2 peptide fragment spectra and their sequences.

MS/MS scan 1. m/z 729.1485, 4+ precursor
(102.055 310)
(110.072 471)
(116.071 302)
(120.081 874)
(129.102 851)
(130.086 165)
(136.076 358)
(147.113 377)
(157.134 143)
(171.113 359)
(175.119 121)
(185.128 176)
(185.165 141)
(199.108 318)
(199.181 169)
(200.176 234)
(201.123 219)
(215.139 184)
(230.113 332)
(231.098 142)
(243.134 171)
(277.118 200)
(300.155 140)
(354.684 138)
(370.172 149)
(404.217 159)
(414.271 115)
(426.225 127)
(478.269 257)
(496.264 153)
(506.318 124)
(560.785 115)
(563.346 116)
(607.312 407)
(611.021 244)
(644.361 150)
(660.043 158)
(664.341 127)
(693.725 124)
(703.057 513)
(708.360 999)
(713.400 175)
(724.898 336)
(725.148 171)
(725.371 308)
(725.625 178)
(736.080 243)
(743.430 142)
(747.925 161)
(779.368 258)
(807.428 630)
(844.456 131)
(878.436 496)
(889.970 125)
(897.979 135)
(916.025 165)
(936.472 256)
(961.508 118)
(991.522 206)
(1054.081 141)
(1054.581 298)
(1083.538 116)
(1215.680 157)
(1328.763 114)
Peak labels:
147.113  y1 +K
478.269  y4 +AM[Oxidation]L
607.312  y5 +E
708.360  y6 +T
354.684  y6^2
807.428  y7 +V
404.217  y7^2
936.472  y8 +E
1083.538  y9 +F
199.108  b2 +TP
370.172  b4 +GN
916.025  b18^2
611.021  b18^3
660.043  b19^3 +F
1054.081  b20^2 +E
703.057  b20^3
736.080  b21^3 +V
129.102  y1-18
130.086  y1-17
414.271  y4-64
644.361  y6-64
743.430  y7-64
171.113  a2
724.898  parent-17^4
157.134  int AI-28
185.128  int AI
201.123  int VT
231.098  int TE
277.118  int FE
300.155  int IAD
102.055  imm. E
120.081  imm. F
725.148  parent-17^4 13C
1054.581  b20^2 13C
Matches:
1. TPGNIVAIRPLKDGVIADFEVTEAM[Oxidation]LK, fairly high
Molecular formula: C130H217N33O40S
Matched intensity: 63%
Backbone bonds with an ion: 9 of 26
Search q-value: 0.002
Measured neutral mass: 2912.565 Da
Order not shown by the fragments: T1-P2, G3-N4, I5-D18, A24-L26

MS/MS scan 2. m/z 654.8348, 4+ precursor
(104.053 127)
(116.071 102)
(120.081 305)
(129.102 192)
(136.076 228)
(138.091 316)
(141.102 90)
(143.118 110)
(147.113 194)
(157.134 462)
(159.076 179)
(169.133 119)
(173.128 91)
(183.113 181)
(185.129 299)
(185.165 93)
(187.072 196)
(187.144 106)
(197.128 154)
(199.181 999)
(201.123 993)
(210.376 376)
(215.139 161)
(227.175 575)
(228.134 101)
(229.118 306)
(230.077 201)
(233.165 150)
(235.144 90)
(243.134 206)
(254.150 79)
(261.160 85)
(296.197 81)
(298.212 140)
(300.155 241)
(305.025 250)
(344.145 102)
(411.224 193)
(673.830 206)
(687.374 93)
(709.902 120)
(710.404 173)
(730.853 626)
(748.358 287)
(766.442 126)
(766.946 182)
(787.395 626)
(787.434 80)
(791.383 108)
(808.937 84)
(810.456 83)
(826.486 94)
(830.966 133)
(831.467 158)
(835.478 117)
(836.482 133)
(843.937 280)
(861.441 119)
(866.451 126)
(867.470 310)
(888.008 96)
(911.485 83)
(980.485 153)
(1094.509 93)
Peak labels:
147.113  y1 +K
748.358  y6
861.441  y7 +I
673.830  y11^2
730.853  y12^2 +N
787.395  y13^2 +L
843.937  y14^2 +L
980.485  y17^2 +DGT
227.175  b2 +LI
298.212  b3 +A
129.102  y1-18
1094.509  y19-18^2
199.181  a2
300.155  int AID
104.053  imm. M
Matches:
1. LIAIDMDGTLLNDEQLISDENRK, fairly high
Molecular formula: C110H186N30O41S
Matched intensity: 36%
Backbone bonds with an ion: 10 of 22
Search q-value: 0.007
Measured neutral mass: 2615.310 Da
Order not shown by the fragments: I4-M6, D7-T9, D13-L16, S18-R22

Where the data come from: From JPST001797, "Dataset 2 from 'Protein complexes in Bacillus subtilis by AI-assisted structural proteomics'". Taxonomy: Bacillus subtilis subsp. subtilis str. 168. Whole-cell crosslinking mass spectrometry maps protein-protein interactions in Bacillus subtilis. Cells were crosslinked in suspension with the cleavable crosslinker DSSO, lysed, and this dataset covers the cell debris (insoluble) proteome, digested, enriched and fractionated by strong cation exchange and peptide size exclusion chromatography. Interactions were used to validate AlphaFold-Multimer structural models. In-cell DSSO crosslinking, lysis, insoluble debris fraction, tryptic digestion, SCX enrichment/fractionation then peptide SEC; LC-MS/MS on Q Exactive HF with Ultimate 3000 UHPLC. The proteins were cleaved with trypsin. Analysis was carried out on Q Exactive HF.